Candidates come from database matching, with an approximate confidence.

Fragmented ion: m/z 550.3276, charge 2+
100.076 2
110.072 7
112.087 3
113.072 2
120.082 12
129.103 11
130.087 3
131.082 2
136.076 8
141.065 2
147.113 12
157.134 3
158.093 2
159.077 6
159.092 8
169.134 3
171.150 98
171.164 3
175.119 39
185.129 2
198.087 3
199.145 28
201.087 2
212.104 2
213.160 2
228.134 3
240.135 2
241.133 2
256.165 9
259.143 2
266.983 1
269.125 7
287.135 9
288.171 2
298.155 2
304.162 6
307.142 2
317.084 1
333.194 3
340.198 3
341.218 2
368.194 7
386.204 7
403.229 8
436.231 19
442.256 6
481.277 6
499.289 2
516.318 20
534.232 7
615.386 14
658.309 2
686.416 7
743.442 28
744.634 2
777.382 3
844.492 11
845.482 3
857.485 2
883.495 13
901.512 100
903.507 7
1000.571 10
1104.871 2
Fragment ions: [(175.119, "y1"), (304.162, "y2"), (403.229, "y3"), (516.318, "y4"), (615.386, "y5"), (686.416, "y6"), (743.442, "y7"), (844.492, "y8"), (901.512, "y9"), (1000.571, "y10"), (199.145, "b2"), (256.165, "b3"), (158.093, "y1-17"), (287.135, "y2-17"), (386.204, "y3-17"), (499.289, "y4-17"), (883.495, "y9-18"), (442.256, "y9-18^2"), (171.150, "a2"), (131.082, "internal GT-28"), (141.065, "internal GT-18"), (159.077, "internal GT"), (213.160, "internal VL"), (228.134, "internal GAV"), (341.218, "internal GAVL"), (112.087, "R-17 immonium")]
Best hit: VVGTGAVLVER (0.99)
Mods: none; Chemical formula: C48H86N14O15; Precursor error: +0.9 ppm; Explained intensity: 72%; From protein: Glucosamine 6-phosphate N-acetyltransferase (NCU01902, Q7SHA4); Position in protein: 86-96

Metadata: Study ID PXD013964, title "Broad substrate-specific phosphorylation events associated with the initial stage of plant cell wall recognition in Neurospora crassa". The sample was obtained from Neurospora crassa. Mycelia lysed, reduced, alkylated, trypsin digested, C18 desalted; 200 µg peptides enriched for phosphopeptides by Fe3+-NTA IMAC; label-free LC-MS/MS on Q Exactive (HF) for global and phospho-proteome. Sample details: strain: FGSC 2489; genotype: wild type; medium: Vogel's salts, pre-grown on 2% sucrose; treatment: D-xylose; dose: 2 mM; time: 2 minute. Protease used: trypsin.